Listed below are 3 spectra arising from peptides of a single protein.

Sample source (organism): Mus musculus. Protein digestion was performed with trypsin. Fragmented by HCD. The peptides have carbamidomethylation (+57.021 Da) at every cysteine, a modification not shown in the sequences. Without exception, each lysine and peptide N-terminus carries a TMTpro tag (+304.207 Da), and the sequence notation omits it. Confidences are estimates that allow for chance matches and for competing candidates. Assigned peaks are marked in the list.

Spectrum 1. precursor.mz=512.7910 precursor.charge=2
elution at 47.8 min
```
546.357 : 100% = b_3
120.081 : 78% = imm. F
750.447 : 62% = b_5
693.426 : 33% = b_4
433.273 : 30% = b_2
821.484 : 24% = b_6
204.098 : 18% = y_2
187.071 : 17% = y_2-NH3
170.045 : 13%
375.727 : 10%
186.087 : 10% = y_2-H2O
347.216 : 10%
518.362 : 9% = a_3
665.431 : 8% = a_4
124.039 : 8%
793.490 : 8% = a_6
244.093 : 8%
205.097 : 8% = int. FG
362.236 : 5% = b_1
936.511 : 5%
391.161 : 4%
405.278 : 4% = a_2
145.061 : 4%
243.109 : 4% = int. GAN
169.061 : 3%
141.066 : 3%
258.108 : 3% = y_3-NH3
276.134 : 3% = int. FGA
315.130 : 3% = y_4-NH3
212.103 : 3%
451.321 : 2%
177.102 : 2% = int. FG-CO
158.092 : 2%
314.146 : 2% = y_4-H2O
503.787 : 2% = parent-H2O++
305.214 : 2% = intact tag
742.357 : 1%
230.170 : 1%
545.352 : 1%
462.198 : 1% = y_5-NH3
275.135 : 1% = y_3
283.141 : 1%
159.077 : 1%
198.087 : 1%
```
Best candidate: GALFGANA
Estimated confidence: confident
Other contenders: none

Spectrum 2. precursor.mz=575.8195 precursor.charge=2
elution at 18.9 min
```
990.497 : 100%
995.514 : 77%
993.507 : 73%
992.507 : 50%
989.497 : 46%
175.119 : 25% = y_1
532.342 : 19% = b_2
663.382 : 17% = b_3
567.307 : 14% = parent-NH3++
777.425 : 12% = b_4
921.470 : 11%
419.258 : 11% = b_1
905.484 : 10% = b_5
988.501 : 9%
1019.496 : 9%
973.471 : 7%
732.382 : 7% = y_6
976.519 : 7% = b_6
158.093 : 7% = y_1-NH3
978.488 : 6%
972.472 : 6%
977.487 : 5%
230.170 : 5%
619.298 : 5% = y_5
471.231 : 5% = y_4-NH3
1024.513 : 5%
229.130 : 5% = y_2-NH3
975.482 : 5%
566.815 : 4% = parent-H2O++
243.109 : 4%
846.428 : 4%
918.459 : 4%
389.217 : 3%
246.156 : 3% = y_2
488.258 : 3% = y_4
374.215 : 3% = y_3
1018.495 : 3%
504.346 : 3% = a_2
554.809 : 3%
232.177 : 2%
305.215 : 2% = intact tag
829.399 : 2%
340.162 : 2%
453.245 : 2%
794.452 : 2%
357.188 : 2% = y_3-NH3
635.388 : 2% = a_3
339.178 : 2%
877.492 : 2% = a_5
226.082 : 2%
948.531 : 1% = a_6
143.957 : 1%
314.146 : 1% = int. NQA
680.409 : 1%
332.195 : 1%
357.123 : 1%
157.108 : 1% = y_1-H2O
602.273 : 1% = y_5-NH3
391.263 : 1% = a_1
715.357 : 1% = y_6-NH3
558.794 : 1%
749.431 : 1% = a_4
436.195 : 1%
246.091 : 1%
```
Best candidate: NLMNQAR
Estimated confidence: confident
Other contenders: none

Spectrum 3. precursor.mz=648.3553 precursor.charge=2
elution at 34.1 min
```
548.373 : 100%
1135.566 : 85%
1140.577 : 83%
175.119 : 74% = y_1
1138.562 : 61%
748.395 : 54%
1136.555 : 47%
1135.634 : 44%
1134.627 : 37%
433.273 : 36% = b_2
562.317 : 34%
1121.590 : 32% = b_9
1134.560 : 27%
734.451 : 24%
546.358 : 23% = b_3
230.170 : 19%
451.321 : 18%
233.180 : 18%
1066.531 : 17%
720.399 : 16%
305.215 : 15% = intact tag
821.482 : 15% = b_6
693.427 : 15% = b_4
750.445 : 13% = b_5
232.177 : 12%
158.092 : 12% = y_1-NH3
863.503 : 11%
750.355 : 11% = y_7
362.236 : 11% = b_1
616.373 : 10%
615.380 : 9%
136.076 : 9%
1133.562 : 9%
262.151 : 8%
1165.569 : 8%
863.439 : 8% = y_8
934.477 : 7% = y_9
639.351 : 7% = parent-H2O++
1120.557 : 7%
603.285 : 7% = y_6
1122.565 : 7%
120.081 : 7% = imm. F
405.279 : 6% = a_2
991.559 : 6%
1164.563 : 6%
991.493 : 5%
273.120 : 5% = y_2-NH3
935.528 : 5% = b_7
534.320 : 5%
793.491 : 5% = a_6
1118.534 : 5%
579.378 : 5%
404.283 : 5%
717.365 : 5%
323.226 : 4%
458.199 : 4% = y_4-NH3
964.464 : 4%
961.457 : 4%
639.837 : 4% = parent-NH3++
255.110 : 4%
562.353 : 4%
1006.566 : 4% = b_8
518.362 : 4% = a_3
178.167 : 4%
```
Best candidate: GALFGANAN[Deamidated]R
Estimated confidence: confident
Other contenders: none

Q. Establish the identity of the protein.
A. V-type proton ATPase subunit E 1 (Atp6v1e1, P50518).

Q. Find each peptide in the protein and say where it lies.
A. NLMNQAR (74-80), GALFGANA (213-220), GALFGANANR (213-222).

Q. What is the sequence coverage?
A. Sequence coverage is 8% (17 of 226 residues).